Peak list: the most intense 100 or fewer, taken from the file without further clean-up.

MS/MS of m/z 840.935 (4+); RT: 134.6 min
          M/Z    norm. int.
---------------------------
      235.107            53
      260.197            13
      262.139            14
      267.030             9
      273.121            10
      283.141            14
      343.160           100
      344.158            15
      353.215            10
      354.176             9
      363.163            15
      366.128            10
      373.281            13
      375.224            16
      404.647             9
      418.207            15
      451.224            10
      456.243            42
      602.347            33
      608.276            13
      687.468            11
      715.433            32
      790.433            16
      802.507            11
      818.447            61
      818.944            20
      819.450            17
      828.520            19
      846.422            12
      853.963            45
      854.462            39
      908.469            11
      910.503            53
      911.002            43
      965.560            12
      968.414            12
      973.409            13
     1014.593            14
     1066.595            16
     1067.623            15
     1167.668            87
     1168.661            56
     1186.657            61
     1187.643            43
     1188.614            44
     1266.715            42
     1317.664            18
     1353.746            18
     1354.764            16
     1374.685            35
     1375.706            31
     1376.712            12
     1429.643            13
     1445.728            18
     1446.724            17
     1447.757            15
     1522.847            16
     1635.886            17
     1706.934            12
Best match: DINLSDYFFQNAIIAGGPASVTTYDKSVLLK
Chance of being right: 90%
Chemical formula: C154H238N36O48; Intensity explained: 55%; Bonds covered: 15 of 30; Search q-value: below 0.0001; Protein: Zinc-dependent alcohol dehydrogenase family protein (IGS65_009140, A0AAX1K303); Taxon: Streptococcus mutans
Peak assignments: 260.197 (y2), 283.141 (internal AGGP), 343.160 (b3), 366.128 (internal SDY), 373.281 (y3), 456.243 (b4), 687.468 (y6), 802.507 (y7), 818.447 (y16++), 818.944 (y16++ iso1), 819.450 (y16++ iso2), 853.963 (y17++), 854.462 (y17++ iso1), 910.503 (y18++), 911.002 (y18++ iso1), 965.560 (y8), 968.414 (b8), 1066.595 (y9), 1167.668 (y10), 1168.661 (y10 iso1), 1188.614 (y23-NH3++), 1266.715 (y11), 1353.746 (y12), 1635.886 (y16), 1706.934 (y17)

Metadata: Origin (species): Streptococcus mutans serotype C. Sample conditions: material: cytoplasmic membrane; medium: Terleckyj defined medium; genotype: srtA deletion. Digestion enzyme: trypsin. Spectra were acquired on Q Exactive HF.